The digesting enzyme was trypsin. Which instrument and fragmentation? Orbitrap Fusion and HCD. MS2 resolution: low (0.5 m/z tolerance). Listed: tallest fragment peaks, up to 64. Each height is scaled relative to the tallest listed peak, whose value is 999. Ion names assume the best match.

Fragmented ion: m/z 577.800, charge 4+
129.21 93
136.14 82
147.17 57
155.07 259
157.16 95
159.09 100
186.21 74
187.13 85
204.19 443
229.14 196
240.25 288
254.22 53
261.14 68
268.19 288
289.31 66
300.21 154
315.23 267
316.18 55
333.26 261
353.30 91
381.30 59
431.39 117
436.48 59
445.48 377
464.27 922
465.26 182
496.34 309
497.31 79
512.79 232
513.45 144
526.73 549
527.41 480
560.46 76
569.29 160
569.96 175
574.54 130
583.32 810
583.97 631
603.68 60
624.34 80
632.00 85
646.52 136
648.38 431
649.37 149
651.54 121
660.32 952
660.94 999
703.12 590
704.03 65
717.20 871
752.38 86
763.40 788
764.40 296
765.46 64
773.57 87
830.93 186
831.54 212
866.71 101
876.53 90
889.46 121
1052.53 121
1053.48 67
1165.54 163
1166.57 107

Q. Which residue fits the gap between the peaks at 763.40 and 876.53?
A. The difference is 113.13, which corresponds to leucine or isoleucine (L/I), residue mass 113.08.

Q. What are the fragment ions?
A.
660.32,b12++
464.27,y4
717.20,b13++
583.32,b10++
763.40,y7
526.73,b9++
204.19,y2
648.38,y6
445.48,b8++
764.40,y7 M+1
315.23,y3-H2O
333.26,y3
830.93,b15++
465.26,y4 M+1
1165.54,b10
649.37,y6 M+1
574.54,b10-H2O++
651.54,b12-H2O++
889.46,b8
1052.53,b9
1166.57,b10 M+1
866.71,b16++
159.09,b2
129.21,y1-H2O
876.53,y8
773.57,b14++
752.38,b7
187.13,y2-NH3
632.00,b11++
136.14,immonium Y
624.34,b6
560.46,y5-NH3
186.21,y2-H2O
1053.48,b9 M+1
289.31,y5++
147.17,y1

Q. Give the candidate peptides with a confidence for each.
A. {"TGQTHVQHYLPGLLDAIMEGK": "99%"}

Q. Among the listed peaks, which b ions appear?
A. b2, b6, b7, b8, b9, b10, b11, b12, b13, b14, b15 and b16.